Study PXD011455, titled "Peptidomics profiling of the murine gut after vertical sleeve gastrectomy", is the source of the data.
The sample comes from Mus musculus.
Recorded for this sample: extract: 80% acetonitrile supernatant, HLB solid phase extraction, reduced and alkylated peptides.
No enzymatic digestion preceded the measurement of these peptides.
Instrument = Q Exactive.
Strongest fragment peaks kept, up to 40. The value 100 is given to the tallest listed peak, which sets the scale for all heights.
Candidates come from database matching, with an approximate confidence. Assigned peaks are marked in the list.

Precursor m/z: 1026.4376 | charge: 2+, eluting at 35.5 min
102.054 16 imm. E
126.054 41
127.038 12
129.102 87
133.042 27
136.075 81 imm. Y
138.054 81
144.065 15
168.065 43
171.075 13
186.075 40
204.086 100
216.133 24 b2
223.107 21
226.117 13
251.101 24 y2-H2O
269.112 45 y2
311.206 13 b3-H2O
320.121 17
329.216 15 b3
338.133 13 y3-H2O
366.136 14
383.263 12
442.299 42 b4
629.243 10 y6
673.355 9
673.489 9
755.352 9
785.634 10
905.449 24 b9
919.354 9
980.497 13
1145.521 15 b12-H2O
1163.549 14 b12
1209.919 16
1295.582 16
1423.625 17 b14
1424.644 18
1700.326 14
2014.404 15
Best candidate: SKIISSSSDGSNMEGESSYS
Conf.: 0.90
Lower-ranked matches: -
Modified residues: none
Bond coverage: 7 of 19
Protein match: Seminal vesicle secretory protein 4 (Svs4, P18419)
Protein positions: 81-100
Order taken from the database: S1-K2, S5-D9, G10-N12, M13-E14, G15-S18, Y19-S20